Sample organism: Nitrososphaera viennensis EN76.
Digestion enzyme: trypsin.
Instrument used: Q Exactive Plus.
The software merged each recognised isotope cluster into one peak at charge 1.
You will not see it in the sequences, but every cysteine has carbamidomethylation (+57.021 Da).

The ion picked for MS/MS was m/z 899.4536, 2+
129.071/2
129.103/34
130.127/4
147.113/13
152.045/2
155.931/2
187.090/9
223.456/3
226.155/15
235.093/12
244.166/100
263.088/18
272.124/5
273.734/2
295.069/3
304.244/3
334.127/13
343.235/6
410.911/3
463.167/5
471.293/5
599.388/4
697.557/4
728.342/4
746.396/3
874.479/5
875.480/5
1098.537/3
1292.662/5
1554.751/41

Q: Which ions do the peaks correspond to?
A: y1 = 147.113, y2 = 244.166, y3 = 343.235, y4 = 471.293, y5 = 599.388, b2 = 263.088, b3 = 334.127, b4 = 463.167, b12++ = 728.342, b13 = 1554.751, y1-H2O = 129.103, y2-H2O = 226.155, a2 = 235.093, int AEA = 272.124

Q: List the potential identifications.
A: MMAEAFKNFEKQVPK
Estimated confidence: high

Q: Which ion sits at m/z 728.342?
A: The peak at m/z 728.342 is the ion b12++, which here means the first 12 residues (MMAEAFKNFEKQ), charge 2+.

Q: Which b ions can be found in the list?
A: b2, b3, b4, b12 and b13.